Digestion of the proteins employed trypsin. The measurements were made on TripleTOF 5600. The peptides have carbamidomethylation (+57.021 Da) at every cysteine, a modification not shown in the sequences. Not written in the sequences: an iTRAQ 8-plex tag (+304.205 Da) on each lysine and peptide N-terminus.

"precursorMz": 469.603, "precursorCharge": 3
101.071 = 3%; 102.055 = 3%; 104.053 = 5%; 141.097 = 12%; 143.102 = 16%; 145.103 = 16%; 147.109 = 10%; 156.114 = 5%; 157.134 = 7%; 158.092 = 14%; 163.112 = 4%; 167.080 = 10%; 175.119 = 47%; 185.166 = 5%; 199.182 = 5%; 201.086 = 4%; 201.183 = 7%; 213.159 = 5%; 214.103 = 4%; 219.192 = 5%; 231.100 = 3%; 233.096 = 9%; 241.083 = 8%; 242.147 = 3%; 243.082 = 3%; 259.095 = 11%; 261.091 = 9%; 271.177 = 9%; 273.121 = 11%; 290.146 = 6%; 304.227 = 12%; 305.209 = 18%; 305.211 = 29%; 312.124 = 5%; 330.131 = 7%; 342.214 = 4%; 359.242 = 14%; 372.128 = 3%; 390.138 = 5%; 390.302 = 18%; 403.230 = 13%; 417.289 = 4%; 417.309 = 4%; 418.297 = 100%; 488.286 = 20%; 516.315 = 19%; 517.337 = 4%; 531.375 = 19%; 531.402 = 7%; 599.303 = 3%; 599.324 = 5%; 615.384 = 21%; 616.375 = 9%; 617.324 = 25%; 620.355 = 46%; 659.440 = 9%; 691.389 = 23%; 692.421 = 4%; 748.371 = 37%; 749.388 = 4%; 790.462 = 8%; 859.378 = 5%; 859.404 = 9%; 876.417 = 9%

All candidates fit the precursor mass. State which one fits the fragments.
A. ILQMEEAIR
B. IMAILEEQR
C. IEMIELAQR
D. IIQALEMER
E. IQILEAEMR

A, sequence ILQMEEAIR. Matched b and y ions by option: 9 for A, 2 for B, 2 for C, 6 for D and 4 for E.

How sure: 99%
Matched peaks: 418.30 [b1], 175.12 [y1], 748.37 [y6], 305.21 [cleaved tag], 617.32 [y5], 488.29 [y4], 531.38 [b2], 390.30 [a1], 359.24 [y3], 158.09 [y1-NH3], 259.10 [EE internal], 859.40 [y7-NH3], 261.09 [ME internal], 659.44 [b3], 271.18 [y2-NH3], 876.42 [y7], 233.10 [ME-CO internal], 241.08 [EE-H2O internal], 330.13 [EEA internal], 104.05 [imm(M)], 599.32 [y5-H2O], 201.09 [EA internal], 342.21 [y3-NH3], 101.07 [imm(Q)], 102.06 [imm(E)], 243.08 [ME-H2O internal]
Likely also present: ISDAVVLIDR [z=3] - 290.15 [y2], 403.23 [y3], 516.32 [y4], 615.38 [y5], 620.36 [b3], 691.39 [b4], 790.46 [b5]